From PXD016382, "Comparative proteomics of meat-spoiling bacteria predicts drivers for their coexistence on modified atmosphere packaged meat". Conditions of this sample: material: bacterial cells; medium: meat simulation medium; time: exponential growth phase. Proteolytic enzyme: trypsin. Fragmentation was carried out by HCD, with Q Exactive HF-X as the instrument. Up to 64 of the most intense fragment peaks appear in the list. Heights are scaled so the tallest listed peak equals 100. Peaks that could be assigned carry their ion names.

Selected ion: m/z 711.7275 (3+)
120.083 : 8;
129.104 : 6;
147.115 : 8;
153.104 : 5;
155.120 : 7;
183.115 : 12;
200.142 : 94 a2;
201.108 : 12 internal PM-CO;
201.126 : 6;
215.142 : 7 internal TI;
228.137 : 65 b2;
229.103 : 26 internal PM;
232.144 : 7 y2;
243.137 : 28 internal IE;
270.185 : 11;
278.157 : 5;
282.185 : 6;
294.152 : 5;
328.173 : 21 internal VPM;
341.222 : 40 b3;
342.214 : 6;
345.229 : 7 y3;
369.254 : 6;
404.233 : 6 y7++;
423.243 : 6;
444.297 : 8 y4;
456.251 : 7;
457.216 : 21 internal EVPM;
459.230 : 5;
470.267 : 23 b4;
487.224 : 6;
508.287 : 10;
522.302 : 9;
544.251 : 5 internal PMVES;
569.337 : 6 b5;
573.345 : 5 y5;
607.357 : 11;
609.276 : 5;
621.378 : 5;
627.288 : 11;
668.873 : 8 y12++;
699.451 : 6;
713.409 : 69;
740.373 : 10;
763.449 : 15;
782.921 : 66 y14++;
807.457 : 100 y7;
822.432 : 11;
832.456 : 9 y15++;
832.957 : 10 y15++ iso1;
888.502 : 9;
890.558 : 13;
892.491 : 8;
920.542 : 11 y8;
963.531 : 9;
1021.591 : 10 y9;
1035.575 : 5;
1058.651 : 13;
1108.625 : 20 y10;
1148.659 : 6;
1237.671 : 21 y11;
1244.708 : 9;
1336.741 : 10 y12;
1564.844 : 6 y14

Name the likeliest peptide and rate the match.
NLIEVPMVESTIPHEVIGR
Assignment confidence: high
Could also be: none
Apparently also in the isolation window: LGVVVVSHVPAIAEGVVTLM[+15.9949]K (3+, m/z 712.09): 147.12: y1; 270.19: b3; 294.15: y2; 369.25: b4; 508.29: y4; 607.36: y5; 763.45: y7; 890.56: b9; 892.49: y8; 963.53: y9; 1058.65: b11; 1244.71: y12